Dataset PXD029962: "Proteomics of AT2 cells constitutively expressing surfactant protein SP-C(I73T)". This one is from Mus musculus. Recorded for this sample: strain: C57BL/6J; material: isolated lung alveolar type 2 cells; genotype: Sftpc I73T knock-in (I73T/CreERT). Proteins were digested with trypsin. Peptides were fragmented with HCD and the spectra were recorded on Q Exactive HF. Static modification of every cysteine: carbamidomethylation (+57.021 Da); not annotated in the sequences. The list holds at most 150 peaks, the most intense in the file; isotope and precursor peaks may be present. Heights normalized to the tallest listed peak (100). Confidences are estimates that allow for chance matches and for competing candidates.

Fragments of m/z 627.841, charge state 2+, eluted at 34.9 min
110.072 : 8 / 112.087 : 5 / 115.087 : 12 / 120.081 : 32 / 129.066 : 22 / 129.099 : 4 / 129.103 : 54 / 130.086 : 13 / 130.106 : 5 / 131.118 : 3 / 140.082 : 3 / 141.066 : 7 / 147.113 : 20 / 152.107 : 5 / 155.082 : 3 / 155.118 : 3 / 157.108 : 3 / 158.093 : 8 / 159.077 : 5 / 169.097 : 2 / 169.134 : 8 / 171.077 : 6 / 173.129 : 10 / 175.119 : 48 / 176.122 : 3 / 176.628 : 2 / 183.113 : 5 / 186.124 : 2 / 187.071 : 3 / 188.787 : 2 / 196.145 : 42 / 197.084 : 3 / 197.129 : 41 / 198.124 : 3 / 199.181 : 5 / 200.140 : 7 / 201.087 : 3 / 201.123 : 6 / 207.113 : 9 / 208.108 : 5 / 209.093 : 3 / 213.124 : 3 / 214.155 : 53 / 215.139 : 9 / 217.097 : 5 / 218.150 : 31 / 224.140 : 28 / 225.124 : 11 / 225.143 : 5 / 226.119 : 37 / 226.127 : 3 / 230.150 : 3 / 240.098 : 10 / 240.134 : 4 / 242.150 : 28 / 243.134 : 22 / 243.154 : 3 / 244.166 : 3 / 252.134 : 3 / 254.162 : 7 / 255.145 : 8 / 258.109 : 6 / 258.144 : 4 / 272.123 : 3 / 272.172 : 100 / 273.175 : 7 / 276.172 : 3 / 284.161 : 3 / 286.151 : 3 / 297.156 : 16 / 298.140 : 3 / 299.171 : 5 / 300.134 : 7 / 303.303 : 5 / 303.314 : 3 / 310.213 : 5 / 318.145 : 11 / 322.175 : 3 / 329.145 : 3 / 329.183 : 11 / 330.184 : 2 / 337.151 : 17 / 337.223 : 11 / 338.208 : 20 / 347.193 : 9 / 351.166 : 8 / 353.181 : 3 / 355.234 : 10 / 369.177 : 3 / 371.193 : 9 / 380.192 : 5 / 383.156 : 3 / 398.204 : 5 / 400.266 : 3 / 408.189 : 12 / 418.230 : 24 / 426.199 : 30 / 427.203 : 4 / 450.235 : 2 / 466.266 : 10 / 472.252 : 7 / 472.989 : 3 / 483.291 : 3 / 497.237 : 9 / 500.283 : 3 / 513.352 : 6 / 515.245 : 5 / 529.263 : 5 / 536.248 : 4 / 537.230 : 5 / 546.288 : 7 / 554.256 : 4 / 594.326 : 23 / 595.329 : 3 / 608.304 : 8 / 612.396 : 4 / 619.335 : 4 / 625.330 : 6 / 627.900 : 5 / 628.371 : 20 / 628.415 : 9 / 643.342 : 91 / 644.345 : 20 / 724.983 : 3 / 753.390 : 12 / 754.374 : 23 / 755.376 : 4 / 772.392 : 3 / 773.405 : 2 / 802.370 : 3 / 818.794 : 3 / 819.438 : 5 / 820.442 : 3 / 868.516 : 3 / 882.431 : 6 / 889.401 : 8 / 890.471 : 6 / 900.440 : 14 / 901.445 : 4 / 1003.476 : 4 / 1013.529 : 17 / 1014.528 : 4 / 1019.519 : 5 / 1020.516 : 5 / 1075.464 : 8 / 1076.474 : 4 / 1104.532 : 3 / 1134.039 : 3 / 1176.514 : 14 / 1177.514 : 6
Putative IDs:
* QLLEQPQAEAK (near certain, 99%)
Molecular formula: C54H91N15O19 | Share of listed intensity explained: 46% | Cleavages seen: 8 of 10 | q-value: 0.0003 | Protein match: Dystrophin (Dmd, P11531) | Position in protein: 3588-3598 | Species: Mus musculus | Neutral mass: 1253.667 Da | Order not fixed by the main ion series: Q1-L2, E4-Q5
Fragment ions:
  129.10 y1-H2O
  130.09 y1-NH3
  130.11 y1-H2O iso1
  147.11 y1
  200.14 y2-H2O
  201.12 y2-NH3
  214.16 a2
  218.15 y2
  224.14 b2-H2O
  225.12 b2-NH3
  225.14 b2-H2O iso1
  226.13 b2-NH3 iso1
  242.15 b2
  243.15 b2 iso1
  272.12 int AEA
  297.16 int PQA
  322.18 y6^2
  329.15 int QAE
  329.18 y3-H2O
  330.18 y3-H2O iso1
  337.22 b3-H2O
  338.21 b3-NH3
  347.19 y3
  353.18 int LEQ-H2O
  355.23 b3
  371.19 int LEQ
  418.23 y4
  426.20 int PQAE
  427.20 int PQAE iso1
  466.27 b4-H2O
  497.24 int PQAEA
  529.26 y5-NH3
  546.29 y5
  594.33 b5-H2O
  595.33 b5-H2O iso1
  625.33 y6-H2O
  643.34 y6
  644.35 y6 iso1
  753.39 y7-H2O
  754.37 y7-NH3
  755.38 y7-NH3 iso1
  819.44 b7-H2O
  820.44 b7-H2O iso1
  882.43 y8-H2O
  890.47 b8-H2O
  900.44 y8
  901.45 y8 iso1
  1013.53 y9
  1014.53 y9 iso1
  1019.52 b9-H2O
  1020.52 b9-H2O iso1